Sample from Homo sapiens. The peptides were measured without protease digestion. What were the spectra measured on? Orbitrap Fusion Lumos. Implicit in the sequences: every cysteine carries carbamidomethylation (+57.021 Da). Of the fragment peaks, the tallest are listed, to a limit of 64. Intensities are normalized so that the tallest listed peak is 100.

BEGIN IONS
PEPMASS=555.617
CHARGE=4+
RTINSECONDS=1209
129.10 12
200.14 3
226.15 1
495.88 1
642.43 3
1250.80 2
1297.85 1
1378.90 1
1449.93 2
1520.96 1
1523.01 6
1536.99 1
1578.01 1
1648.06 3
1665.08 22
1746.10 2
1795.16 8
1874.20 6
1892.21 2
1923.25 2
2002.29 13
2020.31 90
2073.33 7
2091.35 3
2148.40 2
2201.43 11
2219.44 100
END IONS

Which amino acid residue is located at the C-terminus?
Lysine, i.e. K.

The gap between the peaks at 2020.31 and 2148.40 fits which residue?
Difference 128.09, in line with lysine (K) (residue mass 128.09).

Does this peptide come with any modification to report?
The answer is no.

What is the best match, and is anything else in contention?
AKPKSGKPKVTKAKKAAPKKK
Estimated probability: 0.99

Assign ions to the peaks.
  2219.44 prec
  2020.31 y19
  2002.29 y19-H2O
  129.10 y1-H2O
  1795.16 y17
  2073.33 b20
  1523.01 y14
  642.43 y6
  200.14 b2
  2148.40 y20
  1923.25 y18
  1449.93 b14
  1250.80 b12
  226.15 internal KP
  1578.01 b15

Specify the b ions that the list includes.
b2, b12, b14, b15 and b20.

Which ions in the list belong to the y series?
y6, y14, y17, y18, y19 and y20.

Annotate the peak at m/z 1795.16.
It is y17 at m/z 1795.16: the last 17 residues (SGKPKVTKAKKAAPKKK), charge 1+.

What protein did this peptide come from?
Histone H1.3 (H1-3, P16402), residues 201 to 221.